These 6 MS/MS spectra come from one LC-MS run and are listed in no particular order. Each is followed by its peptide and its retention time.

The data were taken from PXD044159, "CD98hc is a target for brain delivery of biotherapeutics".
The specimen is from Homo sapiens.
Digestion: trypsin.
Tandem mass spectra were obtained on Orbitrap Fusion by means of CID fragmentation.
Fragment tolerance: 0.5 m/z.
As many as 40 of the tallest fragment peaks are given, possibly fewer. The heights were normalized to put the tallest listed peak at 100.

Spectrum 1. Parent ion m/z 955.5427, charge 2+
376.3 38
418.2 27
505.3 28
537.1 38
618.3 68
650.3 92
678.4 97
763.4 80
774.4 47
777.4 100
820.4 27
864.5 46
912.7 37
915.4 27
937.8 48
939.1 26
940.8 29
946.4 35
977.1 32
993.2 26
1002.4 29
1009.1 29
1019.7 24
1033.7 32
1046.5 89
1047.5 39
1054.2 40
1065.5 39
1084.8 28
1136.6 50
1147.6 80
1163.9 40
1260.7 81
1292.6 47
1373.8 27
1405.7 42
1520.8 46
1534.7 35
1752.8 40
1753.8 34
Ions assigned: 376.3 = y1 +K[+229.1629]; 505.3 = y2 +E; 618.3 = y3 +I; 774.4 = y5 +GV; 1046.5 = y8 +SNA; 1147.6 = y9 +T; 1260.7 = y10 +L; 1373.8 = y11 +L; 1520.8 = y12 +F; 537.1 = b2 +[+229.1629]-C[+57.0215]F; 650.3 = b3 +L; 763.4 = b4 +L; 864.5 = b5 +T; 1065.5 = b7 +SN; 1136.6 = b8 +A; 1292.6 = b10 +GV; 1405.7 = b11 +I; 1534.7 = b12 +E; 946.4 = prec-H2O++; 1047.5 = y8 13C
Candidates, best first: {"[+229.1629]-C[+57.0215]FLLTSNAGVIEK[+229.1629]": "99%"}
RT (min): 127.0

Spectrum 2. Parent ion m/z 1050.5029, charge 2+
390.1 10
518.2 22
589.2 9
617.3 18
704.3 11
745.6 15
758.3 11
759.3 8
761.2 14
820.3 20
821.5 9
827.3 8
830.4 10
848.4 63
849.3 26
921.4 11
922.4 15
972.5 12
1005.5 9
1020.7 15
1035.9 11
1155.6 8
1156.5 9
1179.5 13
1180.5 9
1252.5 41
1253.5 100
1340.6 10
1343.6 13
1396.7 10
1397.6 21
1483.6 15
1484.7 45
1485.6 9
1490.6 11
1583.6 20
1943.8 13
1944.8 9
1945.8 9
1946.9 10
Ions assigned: 758.3 = y5; 921.4 = y6 +Y; 1155.6 = y8 +PH; 1252.5 = y9 +P; 1396.7 = y11 +GS; 1483.6 = y12 +S; 390.1 = b1 +[+229.1629]-C[+57.0215]; 518.2 = b2 +Q; 617.3 = b3 +V; 704.3 = b4 +S; 761.2 = b5 +G; 848.4 = b6 +S; 1179.5 = b9 +PPH; 830.4 = b6-H2O; 589.2 = a3; 820.3 = a6; 849.3 = b6 13C; 1180.5 = b9 13C
Candidates, best first: {"[+229.1629]-C[+57.0215]QVSGSPPHYFYWSR": "99%"}
RT (min): 79.0

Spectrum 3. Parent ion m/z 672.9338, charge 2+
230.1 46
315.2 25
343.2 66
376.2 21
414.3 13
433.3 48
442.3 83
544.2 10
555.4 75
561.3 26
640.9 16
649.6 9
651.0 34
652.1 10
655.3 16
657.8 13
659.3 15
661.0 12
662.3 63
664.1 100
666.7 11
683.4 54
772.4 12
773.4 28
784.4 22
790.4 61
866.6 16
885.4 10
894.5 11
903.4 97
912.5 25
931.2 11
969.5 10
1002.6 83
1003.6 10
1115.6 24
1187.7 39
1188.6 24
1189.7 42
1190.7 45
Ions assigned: 376.2 = y1 +K[+229.1629]; 433.3 = y2 +G; 561.3 = y3 +Q; 662.3 = y4 +T; 790.4 = y5 +Q; 903.4 = y6 +I; 1002.6 = y7 +V; 343.2 = b1 +[+229.1629]-L; 442.3 = b2 +V; 555.4 = b3 +I; 683.4 = b4 +Q; 784.4 = b5 +T; 912.5 = b6 +Q; 969.5 = b7 +G; 544.2 = y3-NH3; 772.4 = y5-H2O; 773.4 = y5-NH3; 885.4 = y6-H2O; 894.5 = b6-H2O; 315.2 = a1; 414.3 = a2; 664.1 = prec-H2O++; 1003.6 = y7 13C
Candidates, best first: {"[+229.1629]-LVIQTQGK[+229.1629]": "99%"}
RT (min): 71.2

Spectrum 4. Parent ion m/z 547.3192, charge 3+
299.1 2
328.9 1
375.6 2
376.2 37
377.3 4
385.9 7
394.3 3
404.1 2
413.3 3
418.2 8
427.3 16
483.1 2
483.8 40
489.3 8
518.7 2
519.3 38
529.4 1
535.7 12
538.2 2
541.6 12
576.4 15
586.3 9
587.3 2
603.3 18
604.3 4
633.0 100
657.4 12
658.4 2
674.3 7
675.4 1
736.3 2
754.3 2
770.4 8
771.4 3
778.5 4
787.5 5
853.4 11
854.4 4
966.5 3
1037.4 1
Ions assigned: 376.2 = y1 +K[+229.1629]; 489.3 = y2 +L; 603.3 = y3 +N; 674.3 = y4 +A; 787.5 = y5 +L; 394.3 = y5++; 754.3 = b4; 853.4 = b5 +V; 427.3 = b5++; 966.5 = b6 +L; 483.8 = b6++; 519.3 = b7++ +A; 576.4 = b8++ +N; 633.0 = b9++ +L; 586.3 = y3-NH3; 657.4 = y4-NH3; 770.4 = y5-NH3; 418.2 = b5-H2O++; 541.6 = prec-H2O+++; 377.3 = y1 13C; 587.3 = y3-NH3 13C; 604.3 = y3 13C; 658.4 = y4-NH3 13C; 675.4 = y4 13C; 771.4 = y5-NH3 13C; 854.4 = b5 13C
Candidates, best first: {"[+229.1629]-EFM[+15.9949]TVLANLK[+229.1629]": "99%"}
RT (min): 133.6

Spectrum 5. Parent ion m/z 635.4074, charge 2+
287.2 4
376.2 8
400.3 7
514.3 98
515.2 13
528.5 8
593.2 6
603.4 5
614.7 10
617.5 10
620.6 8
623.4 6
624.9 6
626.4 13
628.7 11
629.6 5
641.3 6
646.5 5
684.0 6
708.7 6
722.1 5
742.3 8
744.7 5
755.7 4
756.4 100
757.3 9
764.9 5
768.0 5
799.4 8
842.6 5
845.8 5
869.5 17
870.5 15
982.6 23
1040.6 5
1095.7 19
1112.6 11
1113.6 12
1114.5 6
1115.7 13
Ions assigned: 514.3 = y4; 742.3 = y6 +ID; 799.4 = y7 +G; 870.5 = y8 +A; 287.2 = b1 +[+229.1629]-G; 641.3 = b5; 756.4 = b6 +D; 869.5 = b7 +L; 982.6 = b8 +I; 1095.7 = b9 +L; 623.4 = b5-H2O; 626.4 = prec-H2O++; 515.2 = y4 13C; 757.3 = b6 13C
Candidates, best first: {"[+229.1629]-GLAGIDLILR": "99%"}
RT (min): 156.5

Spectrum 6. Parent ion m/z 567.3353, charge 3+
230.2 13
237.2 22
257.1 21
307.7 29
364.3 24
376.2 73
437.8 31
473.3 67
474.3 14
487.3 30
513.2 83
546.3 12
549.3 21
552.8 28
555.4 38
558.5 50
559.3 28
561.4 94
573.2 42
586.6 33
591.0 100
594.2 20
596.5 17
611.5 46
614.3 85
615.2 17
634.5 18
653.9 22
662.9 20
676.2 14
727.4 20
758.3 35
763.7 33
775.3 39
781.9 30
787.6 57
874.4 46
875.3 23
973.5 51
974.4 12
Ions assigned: 376.2 = y1 +K[+229.1629]; 513.2 = y2 +H; 257.1 = y2++; 614.3 = y3 +T; 307.7 = y3++; 727.4 = y4 +I; 364.3 = y4++; 676.2 = b3 +[+229.1629]-WME; 775.3 = b4 +V; 874.4 = b5 +V; 437.8 = b5++; 973.5 = b6 +V; 487.3 = b6++; 594.2 = b8++ +IT; 662.9 = b9++ +H; 653.9 = b9-H2O++; 561.4 = prec-H2O+++; 615.2 = y3 13C; 875.3 = b5 13C; 974.4 = b6 13C
Candidates, best first: {"[+229.1629]-WMEVVVITHK[+229.1629]": "99%"}
RT (min): 120.7